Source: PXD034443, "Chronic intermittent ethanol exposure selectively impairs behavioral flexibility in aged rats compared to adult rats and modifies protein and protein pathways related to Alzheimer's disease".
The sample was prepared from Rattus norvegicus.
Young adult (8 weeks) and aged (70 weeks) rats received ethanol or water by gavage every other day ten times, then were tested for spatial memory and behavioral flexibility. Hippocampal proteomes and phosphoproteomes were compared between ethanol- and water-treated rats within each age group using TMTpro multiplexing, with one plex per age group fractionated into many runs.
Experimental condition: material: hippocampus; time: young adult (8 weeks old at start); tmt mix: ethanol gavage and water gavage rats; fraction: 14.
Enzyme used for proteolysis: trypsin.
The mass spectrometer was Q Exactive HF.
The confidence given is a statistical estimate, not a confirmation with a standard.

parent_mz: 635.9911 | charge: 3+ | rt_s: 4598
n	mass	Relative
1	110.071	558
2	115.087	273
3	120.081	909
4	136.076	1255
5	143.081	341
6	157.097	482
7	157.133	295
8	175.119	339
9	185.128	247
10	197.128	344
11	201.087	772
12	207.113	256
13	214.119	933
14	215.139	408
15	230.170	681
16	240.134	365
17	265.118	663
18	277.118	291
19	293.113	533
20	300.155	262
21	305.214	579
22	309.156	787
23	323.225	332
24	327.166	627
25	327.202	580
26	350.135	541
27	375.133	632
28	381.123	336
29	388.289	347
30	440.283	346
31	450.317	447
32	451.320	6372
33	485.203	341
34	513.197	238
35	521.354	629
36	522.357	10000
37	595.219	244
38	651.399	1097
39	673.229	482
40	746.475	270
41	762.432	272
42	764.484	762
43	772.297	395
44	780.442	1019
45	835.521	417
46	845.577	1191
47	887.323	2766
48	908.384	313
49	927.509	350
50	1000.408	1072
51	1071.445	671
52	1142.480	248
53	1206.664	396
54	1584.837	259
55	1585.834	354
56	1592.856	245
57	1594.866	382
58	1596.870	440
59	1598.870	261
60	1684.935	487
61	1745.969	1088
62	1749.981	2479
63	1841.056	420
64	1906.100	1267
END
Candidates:
1. YEGYC[Carbamidomethyl]VDLAAEIAK[TMTpro]: almost certain, 99%
Formula: C79[13C]7H133N17[15N]2O27S | Monoisotopic mass: 1904.9515 Da | Organism: Rattus norvegicus | Measured neutral mass: 1904.951 Da
Peak identities: y2 = 522.36, y1 = 451.32, b7 = 887.32, imm(Y) = 136.08, b8 = 1000.41, int AE = 201.09, y4 = 764.48, b9 = 1071.45, a2 = 265.12, int C[Carbamidomethyl]VD = 375.13, cleaved tag = 305.21, b3 = 350.14, b2 = 293.11, b5 = 673.23, y5 = 835.52, b6 = 772.30, a4 = 485.20, int AA = 143.08, int GYC[Carbamidomethyl] = 381.12, int LA-CO = 157.13, int AA-CO = 115.09, y4-H2O = 746.48, int DLA = 300.16, b10 = 1142.48, int LA = 185.13, b4 = 513.20